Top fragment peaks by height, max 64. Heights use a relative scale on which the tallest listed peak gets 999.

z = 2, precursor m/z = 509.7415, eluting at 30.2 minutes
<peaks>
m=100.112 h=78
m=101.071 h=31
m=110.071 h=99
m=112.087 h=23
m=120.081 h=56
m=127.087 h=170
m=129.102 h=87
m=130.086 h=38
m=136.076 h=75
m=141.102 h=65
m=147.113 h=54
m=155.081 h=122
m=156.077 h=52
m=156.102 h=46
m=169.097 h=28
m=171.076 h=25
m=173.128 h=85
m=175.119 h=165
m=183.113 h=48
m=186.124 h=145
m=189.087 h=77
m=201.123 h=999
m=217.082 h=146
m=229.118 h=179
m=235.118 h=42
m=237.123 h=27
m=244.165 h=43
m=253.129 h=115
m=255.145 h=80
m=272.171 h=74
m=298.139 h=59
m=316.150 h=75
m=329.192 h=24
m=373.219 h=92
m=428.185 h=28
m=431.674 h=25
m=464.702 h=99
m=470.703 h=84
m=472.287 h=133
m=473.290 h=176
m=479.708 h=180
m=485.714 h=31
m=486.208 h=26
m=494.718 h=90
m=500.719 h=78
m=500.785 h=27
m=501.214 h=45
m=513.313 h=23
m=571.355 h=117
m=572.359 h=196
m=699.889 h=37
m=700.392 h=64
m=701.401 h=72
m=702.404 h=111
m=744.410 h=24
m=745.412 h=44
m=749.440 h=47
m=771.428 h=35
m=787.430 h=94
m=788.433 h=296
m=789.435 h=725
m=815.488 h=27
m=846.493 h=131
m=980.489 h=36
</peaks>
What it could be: not identified
Precursor neutral mass: 1017.468 Da

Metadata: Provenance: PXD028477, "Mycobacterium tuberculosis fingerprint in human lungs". The study covers Homo sapiens and Mycobacterium tuberculosis H37Rv. Proof-of-concept study testing whether pulmonary tuberculosis can be diagnosed from exhaled breath condensate (EBC) by detecting Mycobacterium tuberculosis lipids, lipoarabinomannan and proteins. Label-free proteomics compared individual EBCs from smear-positive adult TB patients and culture- or smear-positive children with healthy adults, healthy children and adults with bacterial pneumonia, and followed some children during anti-TB treatment. Conditions of this sample: material: exhaled breath condensate; extract: total protein, trypsin digest. Enzymatic digestion was performed using trypsin. The mass spectrometer used for acquisition was Q Exactive HF-X.